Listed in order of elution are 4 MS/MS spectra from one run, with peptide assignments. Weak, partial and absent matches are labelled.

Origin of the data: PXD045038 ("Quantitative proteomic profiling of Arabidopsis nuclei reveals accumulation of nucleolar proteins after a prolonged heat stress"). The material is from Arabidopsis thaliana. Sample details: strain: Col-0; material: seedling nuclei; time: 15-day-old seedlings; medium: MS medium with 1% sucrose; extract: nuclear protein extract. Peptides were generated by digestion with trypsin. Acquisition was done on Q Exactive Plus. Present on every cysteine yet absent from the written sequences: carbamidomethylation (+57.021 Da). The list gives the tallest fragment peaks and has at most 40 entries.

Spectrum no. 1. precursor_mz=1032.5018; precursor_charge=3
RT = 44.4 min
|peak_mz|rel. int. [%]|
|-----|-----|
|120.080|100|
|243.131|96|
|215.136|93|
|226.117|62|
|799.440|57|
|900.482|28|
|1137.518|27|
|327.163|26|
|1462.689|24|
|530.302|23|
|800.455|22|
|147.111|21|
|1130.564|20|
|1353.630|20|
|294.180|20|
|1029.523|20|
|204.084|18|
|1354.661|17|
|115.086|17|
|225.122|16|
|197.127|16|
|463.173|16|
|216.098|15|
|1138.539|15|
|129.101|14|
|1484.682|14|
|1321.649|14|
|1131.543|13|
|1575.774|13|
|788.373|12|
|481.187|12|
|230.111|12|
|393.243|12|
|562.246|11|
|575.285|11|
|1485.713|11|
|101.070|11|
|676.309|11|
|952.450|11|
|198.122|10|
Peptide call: EIFPQTSSSTVNTQLNW[+31.9898]TETPTAHVFK
Confidence in the match: 0.40
Close rivals: another sequence or form (0.60)
Precursor neutral mass: 3094.484 Da
Assignments: Imm-Q 101.070, Imm-F 120.080, y1-H2O 129.101, y1 147.111, y3++ 197.127, internal-PQ-CO 198.122, a2 215.136, b2-H2O 225.122, internal-PQ 226.117, internal-QT 230.111, b2 243.131, y2 294.180, internal-PQT 327.163, y3 393.243, y4 530.302, y13++ 788.373, y7 799.440, y8 900.482, y9 1029.523, y10 1130.564, y20-NH3++ 1138.539, y24++ 1353.630, y12 1462.689, y13 1575.774

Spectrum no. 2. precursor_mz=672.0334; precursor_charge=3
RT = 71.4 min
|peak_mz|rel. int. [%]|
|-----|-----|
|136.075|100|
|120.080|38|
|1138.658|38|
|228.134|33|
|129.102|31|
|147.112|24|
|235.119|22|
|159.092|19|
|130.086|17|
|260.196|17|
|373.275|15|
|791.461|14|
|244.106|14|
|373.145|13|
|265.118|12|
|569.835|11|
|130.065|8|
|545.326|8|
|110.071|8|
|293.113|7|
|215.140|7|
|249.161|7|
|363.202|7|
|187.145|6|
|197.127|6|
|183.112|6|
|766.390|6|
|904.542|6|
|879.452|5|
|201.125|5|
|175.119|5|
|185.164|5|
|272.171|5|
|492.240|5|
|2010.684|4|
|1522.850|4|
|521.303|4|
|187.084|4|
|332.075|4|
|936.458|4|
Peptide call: GGLYEGWLPHLFVGN[+0.9840]LLK
Confidence in the match: 0.98
Modified residues: deamidation on N15
Calculated monoisotopic mass: 2013.0724 Da
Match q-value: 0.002
Precursor neutral mass: 2013.078 Da
Assignments: Imm-H 110.071, Imm-F 120.080, y1-H2O 129.102, y1-NH3 130.086, Imm-Y 136.075, y1 147.112, Imm-W 159.092, y3++ 187.145, b3 228.134, internal-PH 235.119, internal-GW 244.106, y2 260.196, internal-YE-CO 265.118, internal-YE 293.113, y3 373.275, y9++ 521.303, y5 545.326, y10++ 569.835, y7 791.461, y8 904.542, y10 1138.658

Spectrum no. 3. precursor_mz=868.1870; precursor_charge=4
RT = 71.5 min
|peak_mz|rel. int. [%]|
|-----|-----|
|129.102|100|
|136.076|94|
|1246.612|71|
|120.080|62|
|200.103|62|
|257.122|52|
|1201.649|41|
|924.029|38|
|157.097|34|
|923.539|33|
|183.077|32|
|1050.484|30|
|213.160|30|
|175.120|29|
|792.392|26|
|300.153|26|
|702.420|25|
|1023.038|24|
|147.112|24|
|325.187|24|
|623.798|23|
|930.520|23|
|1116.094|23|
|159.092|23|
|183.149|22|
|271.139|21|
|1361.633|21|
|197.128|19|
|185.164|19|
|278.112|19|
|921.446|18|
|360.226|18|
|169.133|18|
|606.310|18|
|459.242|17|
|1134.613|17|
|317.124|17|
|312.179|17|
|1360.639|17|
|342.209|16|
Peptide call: GVNW[+15.9949]TSIRPVYIYGPLNYNPVEEWFFHR
Confidence in the match: 0.30
Close rivals: another sequence or form (0.70)
Precursor neutral mass: 3468.719 Da
Assignments: Imm-F 120.080, a2 129.102, Imm-Y 136.076, b2 157.097, Imm-W 159.092, internal-PV-CO 169.133, y1 175.120, internal-PV 197.128, b3 271.139, internal-NY 278.112, y2 312.179, internal-NW[+15.9949] 317.124, internal-PLN 325.187, y3 459.242, y4 606.310, y9++ 623.798, y5 792.392, y6 921.446, y7 1050.484, y9 1246.612, y10 1360.639, y10 isotope 1361.633

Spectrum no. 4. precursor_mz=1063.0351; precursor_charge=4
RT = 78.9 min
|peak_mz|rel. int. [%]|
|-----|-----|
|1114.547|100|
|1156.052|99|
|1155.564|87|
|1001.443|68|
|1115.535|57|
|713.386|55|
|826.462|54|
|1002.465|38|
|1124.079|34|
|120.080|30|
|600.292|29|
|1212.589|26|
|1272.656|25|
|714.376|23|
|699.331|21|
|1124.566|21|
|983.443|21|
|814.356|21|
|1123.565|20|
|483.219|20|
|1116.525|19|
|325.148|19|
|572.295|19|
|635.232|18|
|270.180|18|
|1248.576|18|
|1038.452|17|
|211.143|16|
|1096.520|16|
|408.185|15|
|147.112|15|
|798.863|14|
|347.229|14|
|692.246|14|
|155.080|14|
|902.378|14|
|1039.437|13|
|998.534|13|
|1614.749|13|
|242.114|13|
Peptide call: N[+0.9840]GGFEEGPLVLPGSTTGVLIPPFIEDDHSPLPGWM[+15.9949]VESLK
Confidence in the match: 0.50
Close rivals: N[+0.9840]GGFEEGPLVLPGSTTGVLIPPFIEDDHSPLP[+15.9949]GWMVESLK (0.20); N[+0.9840]GGFEEGPLVLPGSTTGVLIPPFIEDDHSPLPGW[+15.9949]MVESLK (0.20); another sequence or form (0.10)
Positional isomers that this scan does not fully resolve.
Precursor neutral mass: 4248.111 Da
Assignments under the best match: Imm-F 120.080, y1 147.112, internal-PGS 242.114, internal-GVL 270.180, y3 347.229, b6 635.232, b7 692.246, internal-PPFIED 699.331, b9 902.378, b10-H2O 983.443, b10 1001.443, b11-H2O 1096.520, b11 1114.547, y20++ 1155.564, y11 1272.656, b17 1614.749